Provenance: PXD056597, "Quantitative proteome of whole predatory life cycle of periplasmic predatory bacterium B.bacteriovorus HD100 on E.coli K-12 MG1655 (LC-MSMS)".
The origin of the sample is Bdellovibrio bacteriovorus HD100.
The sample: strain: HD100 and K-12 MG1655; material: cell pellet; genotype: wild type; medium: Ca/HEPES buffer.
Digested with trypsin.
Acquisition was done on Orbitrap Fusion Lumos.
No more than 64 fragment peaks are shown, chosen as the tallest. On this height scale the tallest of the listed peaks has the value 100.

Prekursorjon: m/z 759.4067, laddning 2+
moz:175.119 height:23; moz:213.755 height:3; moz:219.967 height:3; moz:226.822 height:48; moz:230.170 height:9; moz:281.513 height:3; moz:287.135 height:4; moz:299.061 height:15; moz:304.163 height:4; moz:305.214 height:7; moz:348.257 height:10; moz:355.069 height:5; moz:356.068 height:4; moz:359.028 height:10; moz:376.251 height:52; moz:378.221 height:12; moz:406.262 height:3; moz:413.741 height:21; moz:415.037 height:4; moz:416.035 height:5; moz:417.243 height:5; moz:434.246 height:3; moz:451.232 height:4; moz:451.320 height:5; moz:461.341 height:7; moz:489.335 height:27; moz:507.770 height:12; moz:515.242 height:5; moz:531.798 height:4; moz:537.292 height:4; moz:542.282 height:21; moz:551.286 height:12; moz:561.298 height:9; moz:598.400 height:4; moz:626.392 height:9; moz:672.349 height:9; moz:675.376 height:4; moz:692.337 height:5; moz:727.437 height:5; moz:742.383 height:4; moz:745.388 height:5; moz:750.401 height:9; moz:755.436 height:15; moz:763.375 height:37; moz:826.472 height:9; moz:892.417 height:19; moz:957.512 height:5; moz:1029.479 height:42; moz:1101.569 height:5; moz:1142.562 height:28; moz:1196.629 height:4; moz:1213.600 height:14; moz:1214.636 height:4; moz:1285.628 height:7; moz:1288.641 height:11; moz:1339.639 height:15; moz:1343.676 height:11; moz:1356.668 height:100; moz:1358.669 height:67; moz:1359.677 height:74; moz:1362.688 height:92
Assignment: [TMTpro]-AIHEAMGSLER, probability 99%
Modified residues: a TMTpro tag on the N-terminus
Precursor error: -0.3 ppm
Bonds covered: 10 of 10
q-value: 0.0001
Source protein: Methyl-accepting chemotaxis protein (Bd3092, Q6MIQ9)
Species: Bdellovibrio bacteriovorus
Interpreted peaks:
y1	175.119
y2-17	287.135
y2	304.163
tag ion	305.214
a1	348.257
b1	376.251
b5^2	413.741
y3	417.243
IHEA internal	451.232
a2	461.341
b2	489.335
b7^2	507.770
y9^2	515.242
b8-18^2	542.282
b8^2	551.286
y5	561.298
a3	598.400
b3	626.392
b10^2	672.349
y6	692.337
a4	727.437
precursor-18^2	750.401
b4	755.436
y7	763.375
b5	826.472
y8	892.417
b6	957.512
y9	1029.479
b8	1101.569
y10	1142.562
b9-18	1196.629
b9	1214.636